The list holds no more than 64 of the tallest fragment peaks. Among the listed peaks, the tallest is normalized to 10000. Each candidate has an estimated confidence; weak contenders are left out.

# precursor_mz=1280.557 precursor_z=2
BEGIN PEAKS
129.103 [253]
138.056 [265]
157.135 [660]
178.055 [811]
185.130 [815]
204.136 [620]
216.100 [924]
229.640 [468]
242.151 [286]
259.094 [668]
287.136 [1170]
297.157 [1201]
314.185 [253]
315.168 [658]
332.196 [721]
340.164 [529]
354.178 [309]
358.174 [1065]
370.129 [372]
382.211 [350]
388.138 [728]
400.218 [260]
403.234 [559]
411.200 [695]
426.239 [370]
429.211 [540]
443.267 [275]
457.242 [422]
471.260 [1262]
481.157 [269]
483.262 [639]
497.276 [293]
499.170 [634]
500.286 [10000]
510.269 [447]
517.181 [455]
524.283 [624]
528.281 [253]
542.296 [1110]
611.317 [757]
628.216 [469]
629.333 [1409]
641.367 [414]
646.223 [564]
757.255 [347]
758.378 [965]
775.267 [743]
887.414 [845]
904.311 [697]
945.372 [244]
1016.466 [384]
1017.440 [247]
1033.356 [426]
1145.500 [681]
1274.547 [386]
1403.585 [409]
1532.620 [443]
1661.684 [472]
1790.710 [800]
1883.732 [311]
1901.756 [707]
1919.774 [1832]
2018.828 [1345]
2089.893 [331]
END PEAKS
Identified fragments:
129.103 y1-H2O
157.135 a2
185.130 b2
204.136 y2
216.100 int(SQ)
242.151 int(AAV)
259.094 int(EE)
287.136 int(SQA)
297.157 int(PAQ)
314.185 y3-H2O
315.168 y3-NH3
332.196 y3
354.178 int(PAQG)
358.174 int(SQAA)
370.129 int(EEE-H2O)
382.211 b4-H2O
388.138 int(EEE)
400.218 b4
403.234 y4
443.267 a5
471.260 b5
483.262 y5-NH3
500.286 y5
517.181 int(EEEE)
524.283 b6-H2O
542.296 b6
611.317 y6-H2O
629.333 y6
641.367 b7
758.378 y7
887.414 y8
1016.466 y9
1145.500 y10
1274.547 y11
1403.585 y12
1532.620 y13
1661.684 y14
1790.710 y15
1901.756 y16-H2O
1919.774 y16
2018.828 y17
2089.893 y18
Candidate: ALSQAAVEEEEEEEEEEEPAQGK
Assignment confidence: 0.99
Molecular formula: C104H162N26O49 | Calculated monoisotopic mass: 2559.0984 Da | Bond coverage: 19 of 22 | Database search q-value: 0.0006 | Source protein: RRP12-like protein (RRP12, Q5JTH9) | Precursor neutral mass: 2559.099 Da | Order not shown by the fragments: A1-L2, S3-Q4, G22-K23

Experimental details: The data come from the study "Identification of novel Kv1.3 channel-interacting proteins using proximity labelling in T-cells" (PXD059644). Sample organism: Homo sapiens. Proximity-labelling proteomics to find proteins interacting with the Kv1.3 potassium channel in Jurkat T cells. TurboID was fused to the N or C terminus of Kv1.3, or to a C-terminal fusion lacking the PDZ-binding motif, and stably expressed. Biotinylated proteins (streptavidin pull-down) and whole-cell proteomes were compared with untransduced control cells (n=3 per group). Recorded for this sample: strain: Jurkat clone E6-1; material: cells; medium: RPMI-1640 with 10% FBS. Enzymatic digestion was performed using trypsin. Instrument of acquisition: Q Exactive. Peaks come from MaxQuant's processed lists, in which most multiply charged fragments are given as 1+.